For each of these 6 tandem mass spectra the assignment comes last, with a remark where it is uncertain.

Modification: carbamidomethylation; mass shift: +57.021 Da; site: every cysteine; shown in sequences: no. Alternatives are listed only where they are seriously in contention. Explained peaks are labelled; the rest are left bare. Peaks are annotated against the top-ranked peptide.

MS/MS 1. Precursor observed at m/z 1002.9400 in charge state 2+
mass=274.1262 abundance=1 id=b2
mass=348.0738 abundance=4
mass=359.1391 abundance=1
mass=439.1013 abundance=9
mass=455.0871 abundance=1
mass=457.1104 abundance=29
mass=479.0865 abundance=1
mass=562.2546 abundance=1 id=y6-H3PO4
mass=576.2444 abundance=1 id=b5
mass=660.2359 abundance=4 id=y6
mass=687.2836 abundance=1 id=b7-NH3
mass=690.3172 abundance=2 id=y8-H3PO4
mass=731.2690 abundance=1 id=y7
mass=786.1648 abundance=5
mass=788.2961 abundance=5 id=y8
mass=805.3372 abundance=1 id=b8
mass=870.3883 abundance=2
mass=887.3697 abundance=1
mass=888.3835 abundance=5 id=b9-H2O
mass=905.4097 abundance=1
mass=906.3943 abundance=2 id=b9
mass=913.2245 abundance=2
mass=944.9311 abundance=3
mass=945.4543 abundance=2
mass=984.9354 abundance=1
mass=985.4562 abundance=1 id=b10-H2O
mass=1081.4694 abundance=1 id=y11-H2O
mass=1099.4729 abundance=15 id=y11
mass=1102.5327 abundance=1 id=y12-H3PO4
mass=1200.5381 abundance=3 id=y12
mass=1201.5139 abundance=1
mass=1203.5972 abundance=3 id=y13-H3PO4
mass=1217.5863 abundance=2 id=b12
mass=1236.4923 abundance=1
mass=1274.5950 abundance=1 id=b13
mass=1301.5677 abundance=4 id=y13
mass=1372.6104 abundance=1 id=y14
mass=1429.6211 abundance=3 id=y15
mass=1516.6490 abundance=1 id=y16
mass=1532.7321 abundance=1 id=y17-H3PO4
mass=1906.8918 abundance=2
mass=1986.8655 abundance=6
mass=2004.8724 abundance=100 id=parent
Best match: LCTNSGATTPTLGAS[+79.9663]SSSGR, probability 25%; LCTNSGATTPTLGASSS[+79.9663]SGR, probability 25%; LCTNSGATTPTLGASSSS[+79.9663]GR, probability 25%; LCTNSGATTPTLGASS[+79.9663]SSGR, probability 20%
Positional isomers that this scan does not fully resolve.

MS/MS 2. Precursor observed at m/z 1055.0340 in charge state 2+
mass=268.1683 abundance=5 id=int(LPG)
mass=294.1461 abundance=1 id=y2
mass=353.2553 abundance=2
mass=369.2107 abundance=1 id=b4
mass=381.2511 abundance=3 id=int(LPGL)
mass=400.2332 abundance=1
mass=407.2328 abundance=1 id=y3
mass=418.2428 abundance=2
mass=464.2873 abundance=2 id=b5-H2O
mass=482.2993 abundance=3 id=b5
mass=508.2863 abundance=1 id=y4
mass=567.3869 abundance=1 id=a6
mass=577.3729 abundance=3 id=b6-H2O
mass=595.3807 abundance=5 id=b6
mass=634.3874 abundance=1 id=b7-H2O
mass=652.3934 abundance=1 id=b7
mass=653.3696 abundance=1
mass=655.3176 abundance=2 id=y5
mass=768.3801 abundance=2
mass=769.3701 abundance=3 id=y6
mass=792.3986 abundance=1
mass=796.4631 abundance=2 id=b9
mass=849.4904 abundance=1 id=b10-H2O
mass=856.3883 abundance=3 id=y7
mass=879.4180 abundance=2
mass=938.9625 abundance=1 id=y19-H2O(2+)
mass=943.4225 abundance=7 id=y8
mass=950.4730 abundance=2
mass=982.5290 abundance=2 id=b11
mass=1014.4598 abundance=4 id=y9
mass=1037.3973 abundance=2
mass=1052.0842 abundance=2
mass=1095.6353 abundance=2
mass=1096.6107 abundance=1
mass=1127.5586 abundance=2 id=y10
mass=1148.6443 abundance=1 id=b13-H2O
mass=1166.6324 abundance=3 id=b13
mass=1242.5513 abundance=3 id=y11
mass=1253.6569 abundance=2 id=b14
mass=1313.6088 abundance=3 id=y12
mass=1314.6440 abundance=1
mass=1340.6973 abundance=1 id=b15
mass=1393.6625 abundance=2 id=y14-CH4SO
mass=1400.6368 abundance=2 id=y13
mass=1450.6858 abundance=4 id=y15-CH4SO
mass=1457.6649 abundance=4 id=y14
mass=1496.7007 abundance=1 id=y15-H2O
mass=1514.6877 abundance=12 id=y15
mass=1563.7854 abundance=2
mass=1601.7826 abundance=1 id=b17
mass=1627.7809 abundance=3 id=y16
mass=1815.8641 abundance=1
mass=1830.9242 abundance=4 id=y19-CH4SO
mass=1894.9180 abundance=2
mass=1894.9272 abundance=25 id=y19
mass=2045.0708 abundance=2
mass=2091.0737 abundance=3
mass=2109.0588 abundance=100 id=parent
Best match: TLPGLIGGSADLASSNM[+15.9949]TLM[+15.9949]K, probability 99%
Precursor mass error: +1.9 ppm

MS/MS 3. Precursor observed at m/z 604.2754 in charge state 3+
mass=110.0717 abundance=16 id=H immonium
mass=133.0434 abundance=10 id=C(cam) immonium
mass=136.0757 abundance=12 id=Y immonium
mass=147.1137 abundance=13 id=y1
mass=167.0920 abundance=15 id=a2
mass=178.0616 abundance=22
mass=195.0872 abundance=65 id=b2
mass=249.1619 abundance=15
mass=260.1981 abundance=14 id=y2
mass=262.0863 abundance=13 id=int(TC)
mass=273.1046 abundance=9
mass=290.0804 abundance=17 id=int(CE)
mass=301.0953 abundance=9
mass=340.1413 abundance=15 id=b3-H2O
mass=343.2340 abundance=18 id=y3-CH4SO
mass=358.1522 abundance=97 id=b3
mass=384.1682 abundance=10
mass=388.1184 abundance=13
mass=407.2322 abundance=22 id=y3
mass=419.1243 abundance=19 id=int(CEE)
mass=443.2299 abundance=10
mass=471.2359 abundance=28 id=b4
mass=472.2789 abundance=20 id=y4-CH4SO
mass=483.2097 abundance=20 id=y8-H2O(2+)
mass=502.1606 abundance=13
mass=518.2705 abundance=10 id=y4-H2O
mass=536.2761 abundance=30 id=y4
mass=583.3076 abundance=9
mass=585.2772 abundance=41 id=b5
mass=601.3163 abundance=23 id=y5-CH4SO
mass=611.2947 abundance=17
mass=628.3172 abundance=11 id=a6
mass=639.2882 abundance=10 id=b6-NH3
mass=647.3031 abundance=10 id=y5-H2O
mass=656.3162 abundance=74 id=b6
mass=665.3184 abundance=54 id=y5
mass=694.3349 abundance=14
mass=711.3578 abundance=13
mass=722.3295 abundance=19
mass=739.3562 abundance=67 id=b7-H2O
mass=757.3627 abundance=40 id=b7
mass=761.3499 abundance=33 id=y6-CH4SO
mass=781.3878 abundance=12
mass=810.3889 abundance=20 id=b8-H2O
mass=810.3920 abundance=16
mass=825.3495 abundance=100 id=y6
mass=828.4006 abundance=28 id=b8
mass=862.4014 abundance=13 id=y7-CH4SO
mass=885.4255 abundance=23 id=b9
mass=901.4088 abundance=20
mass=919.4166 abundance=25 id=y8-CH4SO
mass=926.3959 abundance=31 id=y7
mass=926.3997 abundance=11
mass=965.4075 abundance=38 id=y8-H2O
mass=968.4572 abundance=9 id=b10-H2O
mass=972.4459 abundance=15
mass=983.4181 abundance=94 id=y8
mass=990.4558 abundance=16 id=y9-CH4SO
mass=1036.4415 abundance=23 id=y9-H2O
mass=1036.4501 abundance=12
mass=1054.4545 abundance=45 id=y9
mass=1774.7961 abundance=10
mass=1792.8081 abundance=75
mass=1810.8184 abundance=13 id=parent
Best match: GHYLNATAGTCEEM[+15.9949]IK, probability 50%; GHYLNATAGTCEEM[+15.9949]LK, probability 50%
The sequence fits with Ile and with Leu.

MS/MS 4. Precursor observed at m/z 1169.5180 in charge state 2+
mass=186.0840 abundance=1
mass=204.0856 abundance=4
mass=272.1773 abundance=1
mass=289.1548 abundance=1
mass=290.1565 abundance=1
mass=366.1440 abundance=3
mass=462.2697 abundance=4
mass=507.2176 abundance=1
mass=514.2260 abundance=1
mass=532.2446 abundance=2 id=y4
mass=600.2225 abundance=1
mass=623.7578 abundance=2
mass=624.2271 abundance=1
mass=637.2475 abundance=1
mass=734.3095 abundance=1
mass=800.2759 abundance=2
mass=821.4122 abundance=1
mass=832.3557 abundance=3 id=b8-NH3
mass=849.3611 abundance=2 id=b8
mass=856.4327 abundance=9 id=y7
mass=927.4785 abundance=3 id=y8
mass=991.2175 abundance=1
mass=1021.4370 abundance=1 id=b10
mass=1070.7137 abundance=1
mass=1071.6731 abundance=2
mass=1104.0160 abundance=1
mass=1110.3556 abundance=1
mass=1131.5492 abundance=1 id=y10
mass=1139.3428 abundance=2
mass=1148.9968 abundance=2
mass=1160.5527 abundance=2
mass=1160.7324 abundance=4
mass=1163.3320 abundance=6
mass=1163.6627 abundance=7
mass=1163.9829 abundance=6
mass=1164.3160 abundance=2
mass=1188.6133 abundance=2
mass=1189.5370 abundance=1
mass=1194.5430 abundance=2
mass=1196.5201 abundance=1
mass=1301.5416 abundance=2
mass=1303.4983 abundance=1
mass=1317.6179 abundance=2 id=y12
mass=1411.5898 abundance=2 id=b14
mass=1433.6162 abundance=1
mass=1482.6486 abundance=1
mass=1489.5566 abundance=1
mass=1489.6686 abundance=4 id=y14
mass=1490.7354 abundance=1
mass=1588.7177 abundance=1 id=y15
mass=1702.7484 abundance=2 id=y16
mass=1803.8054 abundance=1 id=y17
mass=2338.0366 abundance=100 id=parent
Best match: YGQDATNVGDEGGFAPNIQDNR, probability 90%
Precursor mass error: -1.9 ppm

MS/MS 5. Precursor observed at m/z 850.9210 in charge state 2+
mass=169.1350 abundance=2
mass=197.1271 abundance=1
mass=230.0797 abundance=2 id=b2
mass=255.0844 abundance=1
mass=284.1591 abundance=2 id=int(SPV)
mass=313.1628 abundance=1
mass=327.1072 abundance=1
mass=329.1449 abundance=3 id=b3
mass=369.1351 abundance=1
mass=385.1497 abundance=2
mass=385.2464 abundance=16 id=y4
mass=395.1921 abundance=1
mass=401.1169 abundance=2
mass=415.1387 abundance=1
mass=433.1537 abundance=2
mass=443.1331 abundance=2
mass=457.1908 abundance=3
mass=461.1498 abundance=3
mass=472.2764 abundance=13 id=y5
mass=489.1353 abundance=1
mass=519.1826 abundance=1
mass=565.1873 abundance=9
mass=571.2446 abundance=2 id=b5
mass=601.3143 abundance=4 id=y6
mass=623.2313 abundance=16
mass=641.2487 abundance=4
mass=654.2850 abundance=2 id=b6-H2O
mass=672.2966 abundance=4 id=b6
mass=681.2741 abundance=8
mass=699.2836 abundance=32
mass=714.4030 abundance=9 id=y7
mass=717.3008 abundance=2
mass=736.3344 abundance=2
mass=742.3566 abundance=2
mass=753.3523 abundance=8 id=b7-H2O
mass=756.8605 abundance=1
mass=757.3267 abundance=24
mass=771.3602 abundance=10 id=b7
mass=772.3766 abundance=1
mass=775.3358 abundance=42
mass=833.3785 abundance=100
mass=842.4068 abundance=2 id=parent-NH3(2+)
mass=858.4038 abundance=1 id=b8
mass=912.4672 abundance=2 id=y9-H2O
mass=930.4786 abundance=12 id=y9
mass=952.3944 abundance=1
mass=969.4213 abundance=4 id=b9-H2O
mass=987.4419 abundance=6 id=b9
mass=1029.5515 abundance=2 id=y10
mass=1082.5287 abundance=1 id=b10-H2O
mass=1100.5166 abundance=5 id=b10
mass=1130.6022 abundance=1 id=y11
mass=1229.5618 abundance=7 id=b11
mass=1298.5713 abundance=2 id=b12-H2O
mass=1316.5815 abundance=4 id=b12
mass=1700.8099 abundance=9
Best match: NDVQNTVSEIESPVGL, probability 99%
Precursor mass error: +0.6 ppm

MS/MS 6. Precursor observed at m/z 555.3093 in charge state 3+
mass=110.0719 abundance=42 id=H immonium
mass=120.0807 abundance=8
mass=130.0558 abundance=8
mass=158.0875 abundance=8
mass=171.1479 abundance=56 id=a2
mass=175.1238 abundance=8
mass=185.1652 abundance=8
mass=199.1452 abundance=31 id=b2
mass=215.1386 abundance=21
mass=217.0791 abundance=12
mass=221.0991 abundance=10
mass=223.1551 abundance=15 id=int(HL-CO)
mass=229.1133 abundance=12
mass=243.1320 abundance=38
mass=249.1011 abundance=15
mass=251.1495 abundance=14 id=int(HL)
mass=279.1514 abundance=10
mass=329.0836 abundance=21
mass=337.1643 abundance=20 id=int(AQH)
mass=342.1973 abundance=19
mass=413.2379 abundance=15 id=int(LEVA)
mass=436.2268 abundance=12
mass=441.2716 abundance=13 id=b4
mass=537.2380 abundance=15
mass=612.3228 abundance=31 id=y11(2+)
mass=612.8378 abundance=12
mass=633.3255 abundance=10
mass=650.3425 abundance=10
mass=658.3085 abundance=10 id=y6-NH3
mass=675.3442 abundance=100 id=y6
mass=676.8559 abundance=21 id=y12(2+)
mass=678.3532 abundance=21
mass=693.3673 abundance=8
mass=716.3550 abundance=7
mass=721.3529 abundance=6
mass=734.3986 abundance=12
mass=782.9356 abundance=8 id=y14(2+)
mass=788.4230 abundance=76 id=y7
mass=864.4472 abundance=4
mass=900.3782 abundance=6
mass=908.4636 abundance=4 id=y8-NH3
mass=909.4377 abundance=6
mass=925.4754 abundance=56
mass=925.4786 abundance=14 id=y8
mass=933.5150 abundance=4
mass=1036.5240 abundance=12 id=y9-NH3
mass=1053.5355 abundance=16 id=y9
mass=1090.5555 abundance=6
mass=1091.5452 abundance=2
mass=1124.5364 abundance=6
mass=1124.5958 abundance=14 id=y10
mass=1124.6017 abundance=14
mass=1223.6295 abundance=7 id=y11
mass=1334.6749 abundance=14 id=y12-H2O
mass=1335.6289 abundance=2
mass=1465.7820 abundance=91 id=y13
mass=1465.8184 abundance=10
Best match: VVLEVAQHLGENTVR, probability 99%
Precursor mass error: +0.5 ppm

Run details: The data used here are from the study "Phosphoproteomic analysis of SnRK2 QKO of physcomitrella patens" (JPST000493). For digestion, trypsin was used. Recorded on TripleTOF 5600.